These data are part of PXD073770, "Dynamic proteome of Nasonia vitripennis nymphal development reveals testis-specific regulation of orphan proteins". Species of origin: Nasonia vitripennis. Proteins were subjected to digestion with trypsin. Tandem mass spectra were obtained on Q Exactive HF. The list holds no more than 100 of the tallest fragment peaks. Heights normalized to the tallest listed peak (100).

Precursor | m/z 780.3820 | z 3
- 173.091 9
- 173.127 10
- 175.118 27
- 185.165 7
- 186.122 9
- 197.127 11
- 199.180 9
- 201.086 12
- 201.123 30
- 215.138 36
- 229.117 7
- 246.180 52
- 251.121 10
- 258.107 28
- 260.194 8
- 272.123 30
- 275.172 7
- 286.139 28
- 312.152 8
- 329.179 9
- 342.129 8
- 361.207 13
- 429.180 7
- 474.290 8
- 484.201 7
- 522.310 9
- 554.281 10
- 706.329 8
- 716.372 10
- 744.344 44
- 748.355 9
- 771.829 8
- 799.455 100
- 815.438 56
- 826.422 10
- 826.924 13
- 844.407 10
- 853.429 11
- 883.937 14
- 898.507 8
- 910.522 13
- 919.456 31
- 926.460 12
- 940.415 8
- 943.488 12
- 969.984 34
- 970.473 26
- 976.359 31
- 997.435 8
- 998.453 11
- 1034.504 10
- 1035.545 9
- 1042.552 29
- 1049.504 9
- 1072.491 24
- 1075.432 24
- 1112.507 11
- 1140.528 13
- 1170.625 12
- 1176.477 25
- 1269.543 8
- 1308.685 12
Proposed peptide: AAEETADTLEGSEHVPVEIDVK (secure)
Modified residues: none | Share of listed intensity explained: 32% | Bonds covered: 10 of 21 | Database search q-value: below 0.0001 | Protein match: (3R)-3-hydroxyacyl-CoA dehydrogenase (A0A7M7QZZ2) | Residues: 44-65 | Species: Nasonia vitripennis | Measured neutral mass: 2338.124 Da | Order not fixed by the main ion series: A1-E3, T8-E10, G11-V15, P16-E18, V21-K22
Fragment matches: 799.455 -> y7, 246.180 -> y2, 969.984 -> y18^2, 919.456 -> y17^2, 272.123 -> b3, 883.937 -> y16^2, 361.207 -> y3, 826.924 -> y15^2 isotope, 1308.685 -> y12, 1034.504 -> y19^2, 826.422 -> y15^2, 554.281 -> int PVEID, 474.290 -> y4, 484.201 -> b5-18